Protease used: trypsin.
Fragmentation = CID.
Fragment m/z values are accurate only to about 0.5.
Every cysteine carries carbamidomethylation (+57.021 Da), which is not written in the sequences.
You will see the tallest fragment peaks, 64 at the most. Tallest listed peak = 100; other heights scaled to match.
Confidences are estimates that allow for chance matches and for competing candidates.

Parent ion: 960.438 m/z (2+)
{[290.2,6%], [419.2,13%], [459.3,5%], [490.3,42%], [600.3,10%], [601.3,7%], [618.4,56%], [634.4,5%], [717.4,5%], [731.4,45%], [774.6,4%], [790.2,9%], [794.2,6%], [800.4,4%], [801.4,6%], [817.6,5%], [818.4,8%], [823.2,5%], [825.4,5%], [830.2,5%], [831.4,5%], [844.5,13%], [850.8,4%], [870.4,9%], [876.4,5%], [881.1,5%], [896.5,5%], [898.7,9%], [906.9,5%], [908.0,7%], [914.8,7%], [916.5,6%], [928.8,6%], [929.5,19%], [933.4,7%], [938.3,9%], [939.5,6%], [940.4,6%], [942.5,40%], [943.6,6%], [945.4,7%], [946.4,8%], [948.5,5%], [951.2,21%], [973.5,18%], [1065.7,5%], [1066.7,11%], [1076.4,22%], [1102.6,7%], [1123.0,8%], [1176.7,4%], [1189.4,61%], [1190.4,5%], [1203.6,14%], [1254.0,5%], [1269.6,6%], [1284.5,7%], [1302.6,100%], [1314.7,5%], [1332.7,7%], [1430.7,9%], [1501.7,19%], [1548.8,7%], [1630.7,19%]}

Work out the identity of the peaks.
y2 +DR at 290.2, y3 +E at 419.2, y4 +A at 490.3, y5 +Q at 618.4, y6 +L at 731.4, y7 +L at 844.5, y8 +E at 973.5, y9 +E at 1102.6, y10 +T at 1203.6, y11 +E at 1332.7, y13 +SE at 1548.8, y14²⁺ +I at 831.4, b4 at 459.3, b6 +EE at 717.4, b7 +T at 818.4, b9 +EE at 1076.4, b10 +L at 1189.4, b11 +L at 1302.6, b12 +Q at 1430.7, b13 +A at 1501.7, b14 +E at 1630.7, y5-H2O at 600.3, y11-H2O at 1314.7, b7-H2O at 800.4, b7-NH3 at 801.4, b8-H2O at 929.5, parent-H2O²⁺ at 951.2, b10 isotope at 1190.4

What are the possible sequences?
[Acetyl]-SEISEETEELLQAEDR (0.99)

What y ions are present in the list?
y2, y3, y4, y5, y6, y7, y8, y9, y10, y11, y13 and y14.

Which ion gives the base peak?
The ion at m/z 1302.6 is b11, corresponding to the first 11 residues (SEISEETEELL), charge 1+.

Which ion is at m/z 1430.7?
The signal at m/z 1430.7 is annotated b12: the first 12 residues (SEISEETEELLQ), charge 1+.

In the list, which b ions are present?
b4, b6, b7, b9, b10, b11, b12, b13 and b14.